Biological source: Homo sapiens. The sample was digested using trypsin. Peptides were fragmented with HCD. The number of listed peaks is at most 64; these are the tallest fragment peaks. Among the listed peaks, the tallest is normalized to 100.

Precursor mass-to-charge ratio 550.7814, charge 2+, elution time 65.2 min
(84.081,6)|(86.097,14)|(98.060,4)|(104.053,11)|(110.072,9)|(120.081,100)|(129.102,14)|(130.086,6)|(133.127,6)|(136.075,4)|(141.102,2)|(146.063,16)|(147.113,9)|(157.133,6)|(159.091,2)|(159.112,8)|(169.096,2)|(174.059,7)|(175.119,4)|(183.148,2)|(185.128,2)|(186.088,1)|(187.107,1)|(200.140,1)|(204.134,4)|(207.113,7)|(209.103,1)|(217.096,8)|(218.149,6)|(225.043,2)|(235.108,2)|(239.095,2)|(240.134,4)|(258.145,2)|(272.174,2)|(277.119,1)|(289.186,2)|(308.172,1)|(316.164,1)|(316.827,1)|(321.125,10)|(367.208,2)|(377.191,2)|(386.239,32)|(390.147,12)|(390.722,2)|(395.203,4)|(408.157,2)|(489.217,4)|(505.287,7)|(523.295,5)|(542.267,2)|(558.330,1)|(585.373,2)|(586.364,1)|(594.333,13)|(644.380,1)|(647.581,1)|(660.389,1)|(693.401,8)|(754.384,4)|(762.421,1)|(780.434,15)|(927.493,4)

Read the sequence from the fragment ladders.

For the precursor at m/z 550.7814 in charge state 2+, the neutral mass is 1099.548 Da.

We read the y series from the C-terminus, starting from water plus a proton (19.018):
y1 147.113: +128.095 = K
y2 218.149: +71.036 = A
y3 289.186: +71.037 = A
y4 386.239: +97.053 = P
y5 523.295: +137.056 = H
y6 594.333: +71.038 = A
y7 693.401: +99.068 = V
y8 780.434: +87.033 = S
y9 927.493: +147.059 = F
From: last y ion; to: whole peptide (MH+); difference: 173.06 = M with the terminal +42.01

The b series is read from the N-terminus and starts from a proton (1.007):
b1 174.059: +173.052 = M with the terminal +42.01
b2 321.125: +147.066 = F
b3 408.157: +87.032 = S

Assigned peptide [Acetyl]-MFSVAHPAAK, theoretical mass 1099.548 Da.

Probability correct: 0.99
Peak identities:
* 147.113 = y1
* 218.149 = y2
* 289.186 = y3
* 386.239 = y4
* 523.295 = y5
* 594.333 = y6
* 693.401 = y7
* 780.434 = y8
* 390.722 = y8++
* 927.493 = y9
* 174.059 = b1
* 321.125 = b2
* 408.157 = b3
* 129.102 = y1-H2O
* 130.086 = y1-NH3
* 200.140 = y2-H2O
* 762.421 = y8-H2O
* 390.147 = b3-H2O
* 489.217 = b4-H2O
* 146.063 = a1
* 542.267 = precursor-NH3++
* 141.102 = internal-PA-CO
* 159.112 = internal-SV-CO
* 169.096 = internal-PA
* 187.107 = internal-SV
* 207.113 = internal-FS-CO
* 209.103 = internal-AH
* 217.096 = internal-FS-H2O
* 235.108 = internal-FS
* 240.134 = internal-PAA
* 258.145 = internal-SVA
* 308.172 = internal-VAH
* 377.191 = internal-AHPA
* 395.203 = internal-SVAH
* 84.081 = imm K-NH3
* 104.053 = imm M
* 110.072 = imm H
* 120.081 = imm F